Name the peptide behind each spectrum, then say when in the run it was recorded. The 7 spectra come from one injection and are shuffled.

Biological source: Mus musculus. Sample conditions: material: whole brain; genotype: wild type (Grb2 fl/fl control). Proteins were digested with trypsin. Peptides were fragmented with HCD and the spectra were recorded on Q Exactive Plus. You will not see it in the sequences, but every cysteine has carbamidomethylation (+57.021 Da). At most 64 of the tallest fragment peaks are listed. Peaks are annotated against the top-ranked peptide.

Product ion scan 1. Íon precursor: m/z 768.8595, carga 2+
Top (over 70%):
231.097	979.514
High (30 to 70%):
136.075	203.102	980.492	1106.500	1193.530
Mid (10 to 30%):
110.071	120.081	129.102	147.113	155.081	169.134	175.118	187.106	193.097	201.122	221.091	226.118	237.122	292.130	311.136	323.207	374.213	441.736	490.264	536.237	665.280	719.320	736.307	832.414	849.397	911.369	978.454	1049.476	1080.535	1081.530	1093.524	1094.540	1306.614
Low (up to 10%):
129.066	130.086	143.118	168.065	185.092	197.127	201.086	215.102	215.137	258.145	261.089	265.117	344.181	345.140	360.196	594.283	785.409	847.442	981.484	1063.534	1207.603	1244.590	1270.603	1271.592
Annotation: 147.113 = y1 +K, 536.237 = y4 +EME, 665.280 = y5 +E, 849.397 = y7 +IA, 1049.476 = y9 +AE, 1106.500 = y10 +G, 1193.530 = y11 +S, 1306.614 = y12 +I, 231.097 = b2 +TE, 344.181 = b3 +I, 129.102 = y1-H2O, 130.086 = y1-NH3, 258.145 = y2-H2O, 203.102 = a2, 345.140 = int. SGAE
Peptide candidates: {"TEISGAEIAEEMEK": "99%"}
Elution time: 89.6 minutes

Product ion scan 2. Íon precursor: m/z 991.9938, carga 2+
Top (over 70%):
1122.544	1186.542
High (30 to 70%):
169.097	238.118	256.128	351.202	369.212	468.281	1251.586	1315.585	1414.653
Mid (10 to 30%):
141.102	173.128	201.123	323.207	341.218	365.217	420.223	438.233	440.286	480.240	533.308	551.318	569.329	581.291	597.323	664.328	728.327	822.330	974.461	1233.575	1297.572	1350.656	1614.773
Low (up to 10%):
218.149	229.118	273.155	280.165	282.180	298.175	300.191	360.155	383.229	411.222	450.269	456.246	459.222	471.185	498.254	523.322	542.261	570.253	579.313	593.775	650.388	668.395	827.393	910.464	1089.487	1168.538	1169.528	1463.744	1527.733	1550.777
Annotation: 218.149 = y2 +AK, 365.217 = y3 +F, 480.240 = y4 +D, 581.291 = y5 +T, 728.327 = y6 +M(ox), 827.393 = y7 +V, 974.461 = y8 +F, 1089.487 = y9 +D, 1186.542 = y10 +P, 593.775 = y10^2, 1315.585 = y11 +E, 1414.653 = y12 +V, 1527.733 = y13 +L, 1614.773 = y14 +S, 201.123 = b2 +SL, 298.175 = b3 +P, 369.212 = b4 +A, 456.246 = b5 +S, 569.329 = b6 +L, 668.395 = b7 +V, 664.328 = y6-CH4SO, 910.464 = y8-CH4SO, 1122.544 = y10-CH4SO, 1168.538 = y10-H2O, 1251.586 = y11-CH4SO, 1297.572 = y11-H2O, 1350.656 = y12-CH4SO, 1463.744 = y13-CH4SO, 1550.777 = y14-CH4SO, 280.165 = b3-H2O, 351.202 = b4-H2O, 438.233 = b5-H2O, 551.318 = b6-H2O, 650.388 = b7-H2O, 173.128 = a2, 341.218 = a4, 141.102 = int. PA-CO, 169.097 = int. PA, 229.118 = int. VE, 238.118 = int. PAS-H2O, 256.128 = int. PAS, 282.180 = int. LPA, 300.191 = int. SLV, 360.155 = int. PDF, 459.222 = int. PDFV, 468.281 = int. PASLV, 597.323 = int. PASLVE
Peptide candidates: {"SLPASLVEPDFVM(ox)TDFAK": "99%"}
Elution time: 134.8 minutes

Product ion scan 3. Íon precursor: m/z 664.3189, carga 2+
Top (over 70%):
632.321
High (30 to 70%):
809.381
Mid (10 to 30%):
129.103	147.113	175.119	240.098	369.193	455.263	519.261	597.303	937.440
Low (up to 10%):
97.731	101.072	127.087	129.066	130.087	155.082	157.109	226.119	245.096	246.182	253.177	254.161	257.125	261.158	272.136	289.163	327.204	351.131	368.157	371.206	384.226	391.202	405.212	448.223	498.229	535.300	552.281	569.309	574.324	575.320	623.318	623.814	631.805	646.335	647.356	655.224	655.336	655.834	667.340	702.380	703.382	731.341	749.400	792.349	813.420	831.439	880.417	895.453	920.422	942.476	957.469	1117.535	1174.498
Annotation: 147.113 = y1 +K, 391.202 = y3 +PM(ox), 448.223 = y4 +G, 519.261 = y5 +A, 731.341 = y7 +PD, 254.161 = b2 +RP, 369.193 = b3 +D, 498.229 = b4 +E, 597.303 = b5 +V, 809.381 = b7 +PD, 880.417 = b8 +A, 937.440 = b9 +G, 129.103 = y1-H2O, 130.087 = y1-NH3, 327.204 = y3-CH4SO, 384.226 = y4-CH4SO, 455.263 = y5-CH4SO, 667.340 = y7-CH4SO, 895.453 = y9-CH4SO, 792.349 = b7-NH3, 1117.535 = b11-CH4SO, 569.309 = a5, 632.321 = precursor-CH4SO^2, 226.119 = int. AGP
Peptide candidates: {"RPDEVPDAGPM(ox)K": "99%"}
Elution time: 25.7 minutes

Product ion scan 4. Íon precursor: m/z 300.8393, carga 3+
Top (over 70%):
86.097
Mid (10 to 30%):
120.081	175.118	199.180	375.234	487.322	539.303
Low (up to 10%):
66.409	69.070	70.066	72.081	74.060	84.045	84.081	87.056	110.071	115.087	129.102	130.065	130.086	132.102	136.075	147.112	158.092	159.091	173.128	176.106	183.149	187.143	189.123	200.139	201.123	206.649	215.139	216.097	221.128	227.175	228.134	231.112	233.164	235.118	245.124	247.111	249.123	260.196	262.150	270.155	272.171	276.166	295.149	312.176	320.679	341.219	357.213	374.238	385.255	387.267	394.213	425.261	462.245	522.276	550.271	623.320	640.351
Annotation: 175.118 = y1 +R, 312.176 = y2 +H, 425.261 = y3 +L, 539.303 = y4 +N, 270.155 = y4^2, 640.351 = y5 +T, 320.679 = y5^2, 394.213 = y6^2 +F, 158.092 = y1-NH3, 295.149 = y2-NH3, 522.276 = y4-NH3, 623.320 = y5-NH3, 233.164 = a2, 200.139 = int. NL-CO, 216.097 = int. TN, 221.128 = int. FT-CO, 228.134 = int. NL, 231.112 = int. FT-H2O, 249.123 = int. FT, 74.060 = imm. T, 86.097 = imm. L/I, 87.056 = imm. N, 110.071 = imm. H, 120.081 = imm. F
Peptide candidates: {"IFTNLHR": "99%"}
Elution time: 40.3 minutes

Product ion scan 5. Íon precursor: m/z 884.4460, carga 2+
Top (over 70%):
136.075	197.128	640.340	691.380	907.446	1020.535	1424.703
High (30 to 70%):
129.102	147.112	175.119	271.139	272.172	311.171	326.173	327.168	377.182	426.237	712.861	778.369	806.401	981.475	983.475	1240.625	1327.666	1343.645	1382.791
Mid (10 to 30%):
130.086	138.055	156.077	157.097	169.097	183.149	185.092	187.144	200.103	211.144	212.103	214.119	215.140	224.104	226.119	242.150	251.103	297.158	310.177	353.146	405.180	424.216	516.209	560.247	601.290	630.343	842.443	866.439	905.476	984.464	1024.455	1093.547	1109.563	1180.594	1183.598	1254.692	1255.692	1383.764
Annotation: 147.112 = y1 +K, 310.177 = y2 +Y, 424.216 = y3 +N, 691.380 = y6 +GPI, 806.401 = y7 +D, 907.446 = y8 +T, 1020.535 = y9 +L, 1183.598 = y10 +Y, 1240.625 = y11 +G, 1327.666 = y12 +S, 1424.703 = y13 +P, 712.861 = y13^2, 215.140 = b2 +LT, 129.102 = y1-H2O, 130.086 = y1-NH3, 197.128 = b2-H2O, 326.173 = b3-H2O, 187.144 = a2, 157.097 = int. PS-CO, 183.149 = int. PI-CO, 185.092 = int. PS, 211.144 = int. PI, 405.180 = int. PSGY, 136.075 = imm. Y
Peptide candidates: {"LTEPSGYLTDGPINYK": "99%"}
Elution time: 97.2 minutes

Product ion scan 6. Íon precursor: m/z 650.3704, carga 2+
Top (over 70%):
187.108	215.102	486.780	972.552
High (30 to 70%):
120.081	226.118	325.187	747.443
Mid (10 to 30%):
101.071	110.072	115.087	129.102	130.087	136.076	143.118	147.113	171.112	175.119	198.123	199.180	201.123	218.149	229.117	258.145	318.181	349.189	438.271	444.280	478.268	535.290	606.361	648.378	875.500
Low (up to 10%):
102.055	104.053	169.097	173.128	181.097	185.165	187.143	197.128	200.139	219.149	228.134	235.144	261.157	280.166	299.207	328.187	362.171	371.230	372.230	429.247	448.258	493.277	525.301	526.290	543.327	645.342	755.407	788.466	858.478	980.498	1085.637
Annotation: 147.113 = y1 +K, 218.149 = y2 +A, 349.189 = y3 +M, 448.258 = y4 +V, 535.290 = y5 +S, 648.378 = y6 +L, 747.443 = y7 +V, 875.500 = y8 +Q, 972.552 = y9 +P, 486.780 = y9^2, 1085.637 = y10 +L, 543.327 = y10^2, 215.102 = b2 +DV, 328.187 = b3 +L, 129.102 = y1-H2O, 130.087 = y1-NH3, 200.139 = y2-H2O, 201.123 = y2-NH3, 858.478 = y8-NH3, 429.247 = y8-H2O^2, 478.268 = y9-NH3^2, 187.108 = a2, 198.123 = int. PQ-CO, 226.118 = int. PQ, 228.134 = int. QV, 325.187 = int. PQV, 438.271 = int. VLPQ, 525.301 = int. PQVLS, 101.071 = imm. Q, 104.053 = imm. M
Peptide candidates: {"DVLPQVLSVMAK": "99%"}
Elution time: 132.9 minutes

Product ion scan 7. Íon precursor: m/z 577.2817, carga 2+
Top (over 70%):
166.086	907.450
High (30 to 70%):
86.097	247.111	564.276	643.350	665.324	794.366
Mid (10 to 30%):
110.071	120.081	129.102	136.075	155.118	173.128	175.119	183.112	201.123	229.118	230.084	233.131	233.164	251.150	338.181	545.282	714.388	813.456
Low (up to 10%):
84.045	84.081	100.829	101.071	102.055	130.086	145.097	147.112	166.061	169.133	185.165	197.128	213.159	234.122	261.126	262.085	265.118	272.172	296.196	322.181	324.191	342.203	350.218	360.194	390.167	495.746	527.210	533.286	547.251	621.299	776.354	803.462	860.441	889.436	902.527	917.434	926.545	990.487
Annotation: 175.119 = y1 +R, 338.181 = y2 +Y, 564.276 = y4 +PE, 665.324 = y5 +T, 794.366 = y6 +E, 907.450 = y7 +L, 247.111 = b2 +VM(ox), 360.194 = b3 +L, 547.251 = y4-NH3, 776.354 = y6-H2O, 889.436 = y7-H2O, 990.487 = y8-CH4SO, 183.112 = b2-CH4SO, 296.196 = b3-CH4SO, 545.282 = precursor-CH4SO^2, 233.131 = int. M(ox)L-CO, 261.126 = int. M(ox)L, 390.167 = int. M(ox)LE, 84.045 = imm. E-H2O, 86.097 = imm. L/I, 102.055 = imm. E, 136.075 = imm. Y
Peptide candidates: {"VM(ox)LETPEYR": "99%"}
Elution time: 57.3 minutes